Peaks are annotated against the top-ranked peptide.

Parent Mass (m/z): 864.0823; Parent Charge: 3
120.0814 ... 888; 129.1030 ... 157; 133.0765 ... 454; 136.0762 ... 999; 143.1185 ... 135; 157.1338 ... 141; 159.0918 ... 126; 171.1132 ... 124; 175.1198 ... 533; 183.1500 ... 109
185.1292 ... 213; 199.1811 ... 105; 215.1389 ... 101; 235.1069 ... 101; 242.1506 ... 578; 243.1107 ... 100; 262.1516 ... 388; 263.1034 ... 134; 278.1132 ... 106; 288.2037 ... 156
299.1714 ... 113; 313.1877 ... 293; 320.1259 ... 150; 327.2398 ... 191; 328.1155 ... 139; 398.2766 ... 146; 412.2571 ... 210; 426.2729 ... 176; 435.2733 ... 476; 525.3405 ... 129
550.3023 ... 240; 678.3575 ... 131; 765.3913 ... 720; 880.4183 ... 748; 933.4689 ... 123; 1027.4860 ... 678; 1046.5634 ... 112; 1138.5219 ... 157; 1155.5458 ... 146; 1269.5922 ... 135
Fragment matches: Imm-F = 120.0814 | Imm-Y = 136.0762 | int(GL-CO) = 143.1185 | a2 = 157.1338 | int(GL) = 171.1132 | y1 = 175.1198 | b2 = 185.1292 | int(DF-CO) = 235.1069 | b3 = 242.1506 | int(NQ) = 243.1107 | int(DF) = 263.1034 | int(YN) = 278.1132 | y2 = 288.2037 | int(AVQ) = 299.1714 | int(AGLA) = 313.1877 | int(DFG) = 320.1259 | a5 = 398.2766 | int(LAVQ) = 412.2571 | b5 = 426.2729 | y3 = 435.2733 | b6 = 525.3405 | y4 = 550.3023 | y5 = 678.3575 | y6 = 765.3913 | y7 = 880.4183 | y8 = 1027.4860 | y9-NH3 = 1138.5219 | y9 = 1155.5458 | y10 = 1269.5922
Match: LAGLAVQADFGDYNQFDSQDFLR
Match confidence: confident
Not ruled out: n/a
Elemental formula: C116H168N30O38
Calculated monoisotopic mass: 2589.2136 Da
Error: +4.4 ppm
Explained intensity: 82%
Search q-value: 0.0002
Source protein: Tyrosine-protein phosphatase non-receptor type 14 (PTPN14, Q15678)
Protein positions: 141-163
Stretches of unproven order: L1-A2, L4-A5, Q7-Y13

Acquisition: The sample under study is from Homo sapiens. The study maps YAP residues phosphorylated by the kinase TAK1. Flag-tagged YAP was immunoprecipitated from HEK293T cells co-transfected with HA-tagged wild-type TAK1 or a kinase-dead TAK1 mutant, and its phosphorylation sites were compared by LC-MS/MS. Experimental condition: strain: HEK293T; material: cells; genotype: Flag-YAP with HA-TAK1 kinase-dead overexpression; extract: anti-Flag immunoprecipitate (YAP). Peptides were generated by digestion with trypsin. Spectra from LTQ Orbitrap Elite, fragmentation method HCD.